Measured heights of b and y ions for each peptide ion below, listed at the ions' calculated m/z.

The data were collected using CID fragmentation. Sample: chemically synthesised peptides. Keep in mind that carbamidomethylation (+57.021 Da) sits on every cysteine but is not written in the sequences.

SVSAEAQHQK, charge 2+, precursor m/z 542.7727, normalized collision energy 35
Masse 187.108 Int. 7 = b(2)+;
Masse 274.140 Int. 4 = b(3)+;
Masse 275.171 Int. 9 = y(2)+;
Masse 306.167 Int. 1 = y(5)++;
Masse 345.177 Int. 2 = b(4)+;
Masse 370.688 Int. 5 = y(6)++;
Masse 406.206 Int. 8 = y(7)++;
Masse 412.230 Int. 13 = y(3)+;
Masse 449.723 Int. 100 = y(8)++;
Masse 474.219 Int. 4 = b(5)+;
Masse 499.257 Int. 8 = y(9)++;
Masse 545.257 Int. 1 = b(6)+;
Masse 611.326 Int. 22 = y(5)+;
Masse 673.315 Int. 2 = b(7)+;
Masse 740.369 Int. 18 = y(6)+;
Masse 810.374 Int. 13 = b(8)+;
Masse 811.406 Int. 14 = y(7)+;
Masse 898.438 Int. 38 = y(8)+;
Masse 938.433 Int. 14 = b(9)+;
Masse 997.506 Int. 1 = y(9)+

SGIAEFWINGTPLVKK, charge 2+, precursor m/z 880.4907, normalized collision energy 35
Masse 258.145 Int. 4 = b(3)+;
Masse 275.208 Int. 4 = y(2)+;
Masse 329.182 Int. 1 = b(4)+;
Masse 374.276 Int. 6 = y(3)+;
Masse 458.225 Int. 14 = b(5)+;
Masse 485.308 Int. 5 = y(9)++;
Masse 487.360 Int. 5 = y(4)+;
Masse 578.348 Int. 10 = y(10)++;
Masse 584.413 Int. 60 = y(5)+;
Masse 605.293 Int. 15 = b(6)+;
Masse 651.882 Int. 23 = y(11)++;
Masse 685.461 Int. 18 = y(6)+;
Masse 716.403 Int. 21 = y(12)++;
Masse 742.482 Int. 43 = y(7)+;
Masse 751.922 Int. 51 = y(13)++;
Masse 791.372 Int. 41 = b(7)+;
Masse 807.438 Int. 34 = b(15)++;
Masse 808.464 Int. 50 = y(14)++;
Masse 856.525 Int. 100 = y(8)+;
Masse 904.456 Int. 29 = b(8)+;
Masse 969.609 Int. 73 = y(9)+;
Masse 1018.499 Int. 16 = b(9)+;
Masse 1075.521 Int. 7 = b(10)+;
Masse 1155.688 Int. 83 = y(10)+;
Masse 1176.568 Int. 20 = b(11)+;
Masse 1273.621 Int. 11 = b(12)+;
Masse 1302.757 Int. 39 = y(11)+;
Masse 1386.705 Int. 6 = b(13)+;
Masse 1431.799 Int. 12 = y(12)+;
Masse 1485.774 Int. 15 = b(14)+;
Masse 1502.837 Int. 5 = y(13)+;
Masse 1613.869 Int. 14 = b(15)+;
Masse 1615.921 Int. 2 = y(14)+

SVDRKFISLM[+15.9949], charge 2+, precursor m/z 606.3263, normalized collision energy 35
Masse 187.108 Int. 3 = b(2)+;
Masse 279.137 Int. 20 = y(2)+;
Masse 302.135 Int. 5 = b(3)+;
Masse 366.169 Int. 19 = y(3)+;
Masse 367.203 Int. 4 = b(6)++;
Masse 377.712 Int. 1 = y(6)++;
Masse 423.745 Int. 20 = b(7)++;
Masse 455.763 Int. 55 = y(7)++;
Masse 458.236 Int. 13 = b(4)+;
Masse 467.261 Int. 12 = b(8)++;
Masse 479.253 Int. 11 = y(4)+;
Masse 513.276 Int. 11 = y(8)++;
Masse 523.803 Int. 49 = b(9)++;
Masse 586.331 Int. 21 = b(5)+;
Masse 626.322 Int. 4 = y(5)+;
Masse 733.399 Int. 22 = b(6)+;
Masse 754.417 Int. 4 = y(6)+;
Masse 846.483 Int. 100 = b(7)+;
Masse 910.518 Int. 3 = y(7)+;
Masse 933.515 Int. 24 = b(8)+;
Masse 1025.545 Int. 6 = y(8)+;
Masse 1046.599 Int. 32 = b(9)+

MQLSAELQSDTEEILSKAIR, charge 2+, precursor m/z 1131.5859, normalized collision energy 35
Masse 359.240 Int. 10 = y(3)+;
Masse 373.190 Int. 5 = b(3)+;
Masse 460.222 Int. 3 = b(4)+;
Masse 487.335 Int. 12 = y(4)+;
Masse 531.260 Int. 4 = b(5)+;
Masse 574.367 Int. 33 = y(5)+;
Masse 580.338 Int. 2 = y(10)++;
Masse 660.302 Int. 10 = b(6)+;
Masse 681.367 Int. 3 = y(12)++;
Masse 687.451 Int. 37 = y(6)+;
Masse 745.396 Int. 5 = y(13)++;
Masse 773.386 Int. 14 = b(7)+;
Masse 800.535 Int. 39 = y(7)+;
Masse 801.938 Int. 21 = y(14)++;
Masse 866.460 Int. 8 = y(15)++;
Masse 901.445 Int. 27 = b(8)+;
Masse 901.978 Int. 27 = y(16)++;
Masse 929.578 Int. 40 = y(8)+;
Masse 945.494 Int. 35 = y(17)++;
Masse 952.469 Int. 2 = b(17)++;
Masse 987.988 Int. 7 = b(18)++;
Masse 988.477 Int. 9 = b(9)+;
Masse 1002.036 Int. 59 = y(18)++;
Masse 1044.530 Int. 6 = b(19)++;
Masse 1058.620 Int. 23 = y(9)+;
Masse 1066.066 Int. 7 = y(19)++;
Masse 1103.504 Int. 34 = b(10)+;
Masse 1159.668 Int. 62 = y(10)+;
Masse 1204.551 Int. 8 = b(11)+;
Masse 1274.695 Int. 33 = y(11)+;
Masse 1333.594 Int. 6 = b(12)+;
Masse 1361.727 Int. 100 = y(12)+;
Masse 1462.637 Int. 7 = b(13)+;
Masse 1489.786 Int. 54 = y(13)+;
Masse 1575.721 Int. 6 = b(14)+;
Masse 1602.870 Int. 48 = y(14)+;
Masse 1688.805 Int. 5 = b(15)+;
Masse 1731.912 Int. 15 = y(15)+;
Masse 1775.837 Int. 2 = b(16)+;
Masse 1802.949 Int. 9 = y(16)+;
Masse 1889.981 Int. 10 = y(17)+;
Masse 1903.932 Int. 3 = b(17)+;
Masse 1974.969 Int. 3 = b(18)+

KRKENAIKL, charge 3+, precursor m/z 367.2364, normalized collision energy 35
Masse 132.102 Int. 12 = y(1)+;
Masse 143.105 Int. 1 = b(2)++;
Masse 187.144 Int. 1 = y(3)++;
Masse 207.153 Int. 1 = b(3)++;
Masse 222.663 Int. 1 = y(4)++;
Masse 260.197 Int. 4 = y(2)+;
Masse 271.674 Int. 4 = b(4)++;
Masse 285.203 Int. 5 = b(2)+;
Masse 328.696 Int. 4 = b(5)++;
Masse 344.205 Int. 2 = y(6)++;
Masse 373.281 Int. 2 = y(3)+;
Masse 408.253 Int. 3 = y(7)++;
Masse 413.298 Int. 4 = b(3)+;
Masse 420.756 Int. 34 = b(7)++;
Masse 444.318 Int. 2 = y(4)+;
Masse 484.804 Int. 100 = b(8)++;
Masse 486.303 Int. 33 = y(8)++;
Masse 542.341 Int. 5 = b(4)+;
Masse 558.361 Int. 2 = y(5)+;
Masse 656.384 Int. 1 = b(5)+;
Masse 687.404 Int. 1 = y(6)+;
Masse 727.421 Int. 1 = b(6)+;
Masse 840.505 Int. 8 = b(7)+

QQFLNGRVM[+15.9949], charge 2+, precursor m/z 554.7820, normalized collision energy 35
Masse 166.053 Int. 6 = y(1)+;
Masse 257.124 Int. 9 = b(2)+;
Masse 265.122 Int. 17 = y(2)+;
Masse 353.189 Int. 1 = y(6)++;
Masse 404.193 Int. 6 = b(3)+;
Masse 421.223 Int. 8 = y(3)+;
Masse 426.723 Int. 17 = y(7)++;
Masse 472.259 Int. 25 = b(8)++;
Masse 478.244 Int. 93 = y(4)+;
Masse 517.277 Int. 4 = b(4)+;
Masse 592.287 Int. 100 = y(5)+;
Masse 631.320 Int. 3 = b(5)+;
Masse 688.341 Int. 11 = b(6)+;
Masse 705.371 Int. 29 = y(6)+;
Masse 844.442 Int. 5 = b(7)+;
Masse 852.440 Int. 30 = y(7)+;
Masse 943.511 Int. 5 = b(8)+;
Masse 980.498 Int. 1 = y(8)+

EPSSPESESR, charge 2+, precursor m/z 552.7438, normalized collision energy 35
Masse 175.119 Int. 3 = y(1)+;
Masse 227.103 Int. 3 = b(2)+;
Masse 262.151 Int. 15 = y(2)+;
Masse 304.138 Int. 1 = y(5)++;
Masse 314.135 Int. 1 = b(3)+;
Masse 352.664 Int. 19 = y(6)++;
Masse 391.194 Int. 7 = y(3)+;
Masse 396.180 Int. 5 = y(7)++;
Masse 401.167 Int. 2 = b(4)+;
Masse 439.696 Int. 13 = y(8)++;
Masse 478.226 Int. 23 = y(4)+;
Masse 488.223 Int. 2 = y(9)++;
Masse 498.219 Int. 1 = b(5)+;
Masse 607.268 Int. 3 = y(5)+;
Masse 627.262 Int. 1 = b(6)+;
Masse 704.321 Int. 100 = y(6)+;
Masse 714.294 Int. 1 = b(7)+;
Masse 791.353 Int. 6 = y(7)+;
Masse 843.337 Int. 1 = b(8)+;
Masse 878.385 Int. 4 = y(8)+;
Masse 930.369 Int. 1 = b(9)+;
Masse 975.438 Int. 1 = y(9)+

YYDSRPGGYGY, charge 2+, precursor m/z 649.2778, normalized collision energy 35
Masse 239.103 Int. 7 = y(2)+;
Masse 327.134 Int. 18 = b(2)+;
Masse 343.151 Int. 1 = b(5)++;
Masse 385.185 Int. 1 = y(7)++;
Masse 391.677 Int. 1 = b(6)++;
Masse 402.166 Int. 3 = y(3)+;
Masse 420.188 Int. 1 = b(7)++;
Masse 442.161 Int. 17 = b(3)+;
Masse 448.698 Int. 1 = b(8)++;
Masse 459.187 Int. 2 = y(4)+;
Masse 486.215 Int. 2 = y(9)++;
Masse 516.209 Int. 5 = y(5)+;
Masse 529.193 Int. 2 = b(4)+;
Masse 530.230 Int. 13 = b(9)++;
Masse 558.741 Int. 49 = b(10)++;
Masse 567.746 Int. 14 = y(10)++;
Masse 613.262 Int. 99 = y(6)+;
Masse 685.294 Int. 98 = b(5)+;
Masse 769.363 Int. 11 = y(7)+;
Masse 782.347 Int. 1 = b(6)+;
Masse 839.368 Int. 4 = b(7)+;
Masse 856.395 Int. 33 = y(8)+;
Masse 896.390 Int. 8 = b(8)+;
Masse 971.422 Int. 100 = y(9)+;
Masse 1059.453 Int. 19 = b(9)+;
Masse 1116.474 Int. 7 = b(10)+;
Masse 1134.485 Int. 8 = y(10)+

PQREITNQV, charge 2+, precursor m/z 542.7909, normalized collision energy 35
Masse 226.119 Int. 10 = b(2)+;
Masse 246.145 Int. 11 = y(2)+;
Masse 256.135 Int. 1 = b(4)++;
Masse 312.677 Int. 2 = b(5)++;
Masse 360.188 Int. 9 = y(3)+;
Masse 363.201 Int. 5 = b(6)++;
Masse 382.220 Int. 14 = b(3)+;
Masse 420.222 Int. 20 = b(7)++;
Masse 430.235 Int. 1 = y(7)++;
Masse 461.235 Int. 27 = y(4)+;
Masse 484.251 Int. 100 = b(8)++;
Masse 494.265 Int. 4 = y(8)++;
Masse 511.262 Int. 34 = b(4)+;
Masse 574.320 Int. 2 = y(5)+;
Masse 624.346 Int. 59 = b(5)+;
Masse 703.362 Int. 2 = y(6)+;
Masse 725.394 Int. 33 = b(6)+;
Masse 839.437 Int. 36 = b(7)+;
Masse 859.463 Int. 11 = y(7)+;
Masse 967.496 Int. 3 = b(8)+;
Masse 987.522 Int. 3 = y(8)+

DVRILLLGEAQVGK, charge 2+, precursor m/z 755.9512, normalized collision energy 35
Masse 215.103 Int. 1 = b(2)+;
Masse 303.203 Int. 3 = y(3)+;
Masse 371.204 Int. 3 = b(3)+;
Masse 412.274 Int. 2 = b(7)++;
Masse 431.261 Int. 1 = y(4)+;
Masse 457.769 Int. 1 = y(9)++;
Masse 484.288 Int. 2 = b(4)+;
Masse 502.298 Int. 5 = y(5)+;
Masse 505.306 Int. 3 = b(9)++;
Masse 514.311 Int. 3 = y(10)++;
Masse 597.372 Int. 6 = b(5)+;
Masse 604.854 Int. 1 = b(11)++;
Masse 631.341 Int. 10 = y(6)+;
Masse 648.904 Int. 5 = y(12)++;
Masse 654.388 Int. 2 = b(12)++;
Masse 688.362 Int. 12 = y(7)+;
Masse 698.438 Int. 100 = y(13)++;
Masse 710.456 Int. 8 = b(6)+;
Masse 801.446 Int. 5 = y(8)+;
Masse 823.540 Int. 12 = b(7)+;
Masse 880.561 Int. 3 = b(8)+;
Masse 914.531 Int. 4 = y(9)+;
Masse 1009.604 Int. 10 = b(9)+;
Masse 1027.615 Int. 6 = y(10)+;
Masse 1080.641 Int. 6 = b(10)+;
Masse 1140.699 Int. 6 = y(11)+;
Masse 1208.700 Int. 11 = b(11)+;
Masse 1296.800 Int. 1 = y(12)+;
Masse 1307.768 Int. 8 = b(12)+;
Masse 1364.790 Int. 4 = b(13)+